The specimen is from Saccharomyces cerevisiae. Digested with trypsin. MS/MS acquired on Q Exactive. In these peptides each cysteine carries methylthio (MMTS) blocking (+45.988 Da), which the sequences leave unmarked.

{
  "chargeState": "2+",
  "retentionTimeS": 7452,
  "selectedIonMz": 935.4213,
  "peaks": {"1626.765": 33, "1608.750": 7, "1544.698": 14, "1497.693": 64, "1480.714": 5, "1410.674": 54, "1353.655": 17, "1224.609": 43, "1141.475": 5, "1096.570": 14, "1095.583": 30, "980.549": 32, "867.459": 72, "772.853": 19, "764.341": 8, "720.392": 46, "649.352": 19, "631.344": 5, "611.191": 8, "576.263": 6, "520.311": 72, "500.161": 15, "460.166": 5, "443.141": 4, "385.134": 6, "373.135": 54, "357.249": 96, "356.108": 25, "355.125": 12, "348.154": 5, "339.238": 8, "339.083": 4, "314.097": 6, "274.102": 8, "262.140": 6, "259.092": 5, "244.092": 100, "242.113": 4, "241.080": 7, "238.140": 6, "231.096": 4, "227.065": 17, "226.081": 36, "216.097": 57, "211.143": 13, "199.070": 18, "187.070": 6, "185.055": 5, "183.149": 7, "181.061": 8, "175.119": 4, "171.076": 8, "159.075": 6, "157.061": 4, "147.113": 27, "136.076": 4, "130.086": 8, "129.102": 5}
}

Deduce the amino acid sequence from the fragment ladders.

The precursor appears at m/z 935.4213 with charge 2+; its neutral mass is 1868.828 Da.

The y-ion series, read from the C-terminus, with a start of 19.018 (water plus a proton):
y1 147.113: +128.095 = K
y3 357.249: +210.136 = a gap, perhaps L/I + P
y4 520.311: +163.062 = Y
y5 649.352: +129.041 = E
y6 720.392: +71.040 = A
y7 867.459: +147.067 = F
y8 980.549: +113.090 = L/I
y9 1095.583: +115.034 = D
y10 1224.609: +129.026 = E
y11 1353.655: +129.046 = E
y12 1410.674: +57.019 = G
y13 1497.693: +87.019 = S
Difference between MH+ and the last y ion: 372.14 = perhaps W + W

b series, N-terminal residue first, counted from a proton (1.007):
b2 244.092: +243.085 = a gap, perhaps D + Q, or E + N, or G + W
b3 373.135: +129.043 = E
b4 460.166: +87.031 = S

The steps fix (243.085 Da)ESGEEDLFAEY(210.136 Da)K, where a mass stands for residues that they leave open. L is written for L/I.

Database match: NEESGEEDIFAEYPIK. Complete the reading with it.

NE accounts for the 243.085 gap (calc. 243.086).
PI accounts for the 210.136 gap (calc. 210.137).
Calculated mass 1868.832 Da; observed 1868.828 Da.

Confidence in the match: confident, 99%
Fragment assignments: 244.092 b2, 357.249 y3, 867.459 y7, 520.311 y4, 1497.693 y13, 216.097 a2, 373.135 b3, 1410.674 y12, 720.392 y6, 1224.609 y10, 226.081 b2-H2O, 1626.765 y14, 980.549 y8, 1095.583 y9, 147.113 y1, 356.108 b3-NH3, 649.352 y5, 227.065 b2-NH3, 1353.655 y11, 500.161 b5-NH3, 211.143 internal-PI, 355.125 b3-H2O, 274.102 internal-ESG, 130.086 y1-NH3, 339.238 y3-H2O, 1608.750 y14-H2O, 183.149 internal-PI-CO, 241.080 internal-EE-H2O, 159.075 internal-GE-CO, 187.070 internal-GE, 460.166 b4, 129.102 y1-H2O, 348.154 internal-FAE, 259.092 internal-EE, 631.344 y5-H2O, 443.141 b4-NH3, 136.076 imm Y, 231.096 internal-EE-CO